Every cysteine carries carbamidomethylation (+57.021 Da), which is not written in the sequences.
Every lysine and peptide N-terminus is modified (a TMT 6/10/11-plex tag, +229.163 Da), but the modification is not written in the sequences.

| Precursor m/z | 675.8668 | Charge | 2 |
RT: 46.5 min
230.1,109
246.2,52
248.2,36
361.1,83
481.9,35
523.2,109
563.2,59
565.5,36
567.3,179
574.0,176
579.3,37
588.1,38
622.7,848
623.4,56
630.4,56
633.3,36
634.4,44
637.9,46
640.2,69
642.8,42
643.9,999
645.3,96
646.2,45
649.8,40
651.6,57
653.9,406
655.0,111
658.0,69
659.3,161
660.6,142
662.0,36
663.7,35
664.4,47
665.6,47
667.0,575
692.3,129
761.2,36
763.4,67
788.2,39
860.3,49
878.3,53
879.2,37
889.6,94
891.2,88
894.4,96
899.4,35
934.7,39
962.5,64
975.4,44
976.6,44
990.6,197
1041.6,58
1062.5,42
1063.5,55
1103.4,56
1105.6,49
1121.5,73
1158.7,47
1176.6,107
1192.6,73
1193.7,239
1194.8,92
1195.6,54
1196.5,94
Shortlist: {"MTTEAQATIR": "99%"}
Modified residues: only the fixed ones
Chemical formula: C53[13C]4H100N15[15N]O19S
Theoretical neutral mass: 1349.7176 Da
Precursor mass error: +1.1 ppm
Share of listed intensity explained: 25%
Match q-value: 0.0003
Protein's organism: Homo sapiens
Observed mass: 1349.719 Da
Peak assignments:
y6 659.3
y7 788.2
y8 889.6
y9 990.6
b1 361.1
b3 563.2
b4 692.3
b5 763.4
b6 891.2
b7 962.5
b8 1063.5
b9 1176.6
a4 664.4
precursor-H2O²⁺ 667.0

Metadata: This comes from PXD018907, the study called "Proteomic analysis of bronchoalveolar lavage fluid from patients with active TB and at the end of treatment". Organism of origin: Homo sapiens. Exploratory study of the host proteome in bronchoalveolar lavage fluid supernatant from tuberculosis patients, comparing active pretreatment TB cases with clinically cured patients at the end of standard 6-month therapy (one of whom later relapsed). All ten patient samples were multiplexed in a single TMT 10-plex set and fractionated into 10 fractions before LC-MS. Recorded for this sample: material: bronchoalveolar lavage fluid supernatant; mixed groups: active TB pretreatment and end of treatment in one TMT set; extract: albumin and IgG depleted, C18 StageTip fractionated peptides; fraction: fraction 3. Protein cleavage by trypsin. The spectra come from Orbitrap Fusion Lumos, and fragmentation was by CID. Expect fragment mass errors of up to 0.5 m/z.